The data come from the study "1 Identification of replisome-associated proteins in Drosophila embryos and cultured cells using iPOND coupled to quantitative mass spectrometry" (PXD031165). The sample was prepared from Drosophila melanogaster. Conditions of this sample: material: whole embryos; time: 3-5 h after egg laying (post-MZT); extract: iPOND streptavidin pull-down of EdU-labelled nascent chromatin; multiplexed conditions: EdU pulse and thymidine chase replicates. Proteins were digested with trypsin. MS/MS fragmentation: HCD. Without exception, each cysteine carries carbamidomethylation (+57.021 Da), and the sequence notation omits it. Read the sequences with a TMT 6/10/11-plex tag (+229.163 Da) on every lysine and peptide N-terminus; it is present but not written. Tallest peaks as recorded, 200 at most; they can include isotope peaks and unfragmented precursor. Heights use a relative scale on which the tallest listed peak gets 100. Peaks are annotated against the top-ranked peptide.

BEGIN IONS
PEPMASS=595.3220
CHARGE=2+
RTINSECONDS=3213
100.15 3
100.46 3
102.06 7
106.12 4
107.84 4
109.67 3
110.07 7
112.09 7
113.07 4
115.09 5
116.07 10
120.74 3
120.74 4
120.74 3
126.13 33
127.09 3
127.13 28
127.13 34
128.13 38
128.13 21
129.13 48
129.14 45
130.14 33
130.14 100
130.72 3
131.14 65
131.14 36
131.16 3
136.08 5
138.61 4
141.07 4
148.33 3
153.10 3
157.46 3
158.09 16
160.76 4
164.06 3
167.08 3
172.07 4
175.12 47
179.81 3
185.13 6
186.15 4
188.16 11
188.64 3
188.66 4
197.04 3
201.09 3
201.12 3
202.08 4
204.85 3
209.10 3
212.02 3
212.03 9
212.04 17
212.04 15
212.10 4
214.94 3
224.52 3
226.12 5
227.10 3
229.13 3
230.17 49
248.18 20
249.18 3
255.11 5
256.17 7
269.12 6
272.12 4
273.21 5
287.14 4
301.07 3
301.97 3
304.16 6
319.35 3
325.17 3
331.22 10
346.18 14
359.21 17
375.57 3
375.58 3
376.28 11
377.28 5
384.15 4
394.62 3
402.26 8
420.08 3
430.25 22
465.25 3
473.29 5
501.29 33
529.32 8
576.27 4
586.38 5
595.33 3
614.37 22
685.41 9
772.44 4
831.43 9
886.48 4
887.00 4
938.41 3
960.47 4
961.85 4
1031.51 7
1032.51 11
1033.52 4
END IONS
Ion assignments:
mz,ion
175.12,y1+
304.16,y2+
576.27,y5+
831.43,y8+
359.21,b1+
430.25,b2+
501.29,b3+
614.37,b4+
685.41,b5+
772.44,b6+
886.48,b7+
158.09,y1-NH3+
287.14,y2-NH3+
331.22,a1+
402.26,a2+
473.29,a3+
586.38,a4+
595.33,prec++
256.17,int. AAL
102.06,immonium E
112.09,immonium R-NH3
230.17,tag ion
126.13,tag reporter
127.13,tag reporter
127.13,tag reporter
128.13,tag reporter
128.13,tag reporter
129.13,tag reporter
129.14,tag reporter
130.14,tag reporter
130.14,tag reporter
131.14,tag reporter
131.14,tag reporter
Rank 1: EAALASNER
Reliability: 0.99
Modified residues: only the fixed ones | Mass error: -0.6 ppm | Intensity explained: 68% | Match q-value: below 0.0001 | Taxon: Drosophila melanogaster | Observed mass: 1188.629 Da | Order not shown by the fragments: none